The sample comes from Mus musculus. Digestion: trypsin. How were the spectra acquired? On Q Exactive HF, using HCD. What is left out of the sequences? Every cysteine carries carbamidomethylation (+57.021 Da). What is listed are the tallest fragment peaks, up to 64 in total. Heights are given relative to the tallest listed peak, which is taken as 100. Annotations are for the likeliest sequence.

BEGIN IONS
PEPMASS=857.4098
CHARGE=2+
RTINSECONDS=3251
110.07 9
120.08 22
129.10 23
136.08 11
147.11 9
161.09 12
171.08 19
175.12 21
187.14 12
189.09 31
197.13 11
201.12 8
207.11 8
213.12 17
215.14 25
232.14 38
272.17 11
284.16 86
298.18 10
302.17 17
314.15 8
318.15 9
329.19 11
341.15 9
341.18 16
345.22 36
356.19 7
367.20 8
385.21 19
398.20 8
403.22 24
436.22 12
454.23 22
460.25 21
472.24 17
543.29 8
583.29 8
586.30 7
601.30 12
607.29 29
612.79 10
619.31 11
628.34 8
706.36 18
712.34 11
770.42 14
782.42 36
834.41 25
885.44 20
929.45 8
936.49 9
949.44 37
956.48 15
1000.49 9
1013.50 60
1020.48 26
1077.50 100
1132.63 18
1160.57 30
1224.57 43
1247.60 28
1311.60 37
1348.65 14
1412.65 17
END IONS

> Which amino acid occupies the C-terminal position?
R = arginine.

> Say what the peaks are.
175.12 (y1), 232.14 (y2), 345.22 (y3), 460.25 (y4), 607.29 (y5), 706.36 (y6), 834.41 (y7), 949.44 (y8), 1020.48 (y9), 1077.50 (y10), 1224.57 (y11), 612.79 (y11++), 1311.60 (y12), 1412.65 (y13), 189.09 (b2), 302.17 (b3), 403.22 (b4), 543.29 (y5-CH4SO), 770.42 (y7-CH4SO), 885.44 (y8-CH4SO), 956.48 (y9-CH4SO), 1013.50 (y10-CH4SO), 1160.57 (y11-CH4SO), 1247.60 (y12-CH4SO), 1348.65 (y13-CH4SO), 171.08 (b2-H2O), 284.16 (b3-H2O), 385.21 (b4-H2O), 472.24 (b5-H2O), 619.31 (b6-H2O), 161.09 (a2), 187.14 (internal TL-CO), 197.13 (internal TL-H2O), 215.14 (internal TL), 120.08 (Imm-F)

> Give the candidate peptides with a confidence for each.
* STLTSFGADQVM[+15.9949]DLGR, probability 99%

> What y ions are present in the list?
y1, y2, y3, y4, y5, y6, y7, y8, y9, y10, y11, y12 and y13.

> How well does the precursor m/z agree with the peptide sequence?
The calculated m/z equals 857.4093; accordingly, the error equals +0.6 ppm.